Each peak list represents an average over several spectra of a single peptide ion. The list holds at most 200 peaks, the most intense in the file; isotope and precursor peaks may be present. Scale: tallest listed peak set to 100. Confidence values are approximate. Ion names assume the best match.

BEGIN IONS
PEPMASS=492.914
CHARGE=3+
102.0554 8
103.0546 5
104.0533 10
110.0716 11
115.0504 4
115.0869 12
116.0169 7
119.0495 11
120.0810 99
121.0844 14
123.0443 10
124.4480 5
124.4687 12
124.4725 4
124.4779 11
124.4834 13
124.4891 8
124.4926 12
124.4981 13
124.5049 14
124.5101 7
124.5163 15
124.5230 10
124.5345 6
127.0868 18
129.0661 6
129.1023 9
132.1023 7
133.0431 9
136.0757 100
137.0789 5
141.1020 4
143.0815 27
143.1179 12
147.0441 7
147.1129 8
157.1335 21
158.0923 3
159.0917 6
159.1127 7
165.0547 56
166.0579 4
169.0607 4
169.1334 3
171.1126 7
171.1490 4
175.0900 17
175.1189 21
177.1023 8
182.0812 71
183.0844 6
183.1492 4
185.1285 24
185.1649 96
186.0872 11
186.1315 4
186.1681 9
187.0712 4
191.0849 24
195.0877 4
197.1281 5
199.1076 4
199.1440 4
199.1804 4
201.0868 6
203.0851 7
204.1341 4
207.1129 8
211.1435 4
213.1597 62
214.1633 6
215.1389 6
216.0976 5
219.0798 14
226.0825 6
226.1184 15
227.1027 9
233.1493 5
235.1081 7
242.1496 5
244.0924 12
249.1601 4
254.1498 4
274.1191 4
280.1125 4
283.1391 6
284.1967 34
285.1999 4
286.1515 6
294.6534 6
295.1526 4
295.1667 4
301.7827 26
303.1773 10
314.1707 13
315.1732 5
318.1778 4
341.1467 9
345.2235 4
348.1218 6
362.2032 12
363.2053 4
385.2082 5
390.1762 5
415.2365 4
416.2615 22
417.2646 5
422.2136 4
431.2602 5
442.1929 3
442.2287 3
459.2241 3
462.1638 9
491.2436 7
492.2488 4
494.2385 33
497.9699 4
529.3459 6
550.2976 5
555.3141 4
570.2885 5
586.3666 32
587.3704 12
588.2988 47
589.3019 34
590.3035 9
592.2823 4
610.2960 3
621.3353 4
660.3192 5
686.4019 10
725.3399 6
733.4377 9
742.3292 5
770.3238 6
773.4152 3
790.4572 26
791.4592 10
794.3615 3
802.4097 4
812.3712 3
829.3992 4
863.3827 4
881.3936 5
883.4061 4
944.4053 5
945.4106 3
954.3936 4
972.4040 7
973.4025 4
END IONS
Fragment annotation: 175.1189 [y1], 303.1773 [y2], 416.2615 [y3], 529.3459 [y4], 586.3666 [y5], 733.4377 [y6], 790.4572 [y7], 219.0798 [b2], 348.1218 [b3], 462.1638 [b4], 158.0923 [y1-NH3], 286.1515 [y2-NH3], 191.0849 [a2], 283.1391 [int. PQG], 284.1967 [int. GLL], 318.1778 [int. FGL], 341.1467 [int. ENP], 390.1762 [int. QGFG], 431.2602 [int. FGLL], 102.0554 [E immonium], 104.0533 [M immonium], 120.0810 [F immonium], 121.0844 [F immonium 13C], 285.1999 [int. GLL 13C], 417.2646 [y3 13C], 587.3704 [y5 13C], 791.4592 [y7 13C]
Leading candidate: SMENPQGFGLLQR
Probability correct: 0.99
Mods: none
Elemental formula: C63H101N19O20S
Theoretical neutral mass: 1475.7191 Da
Explained intensity: 24%

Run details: The analysed material came from Escherichia coli. The technique used to fragment the peptides was HCD.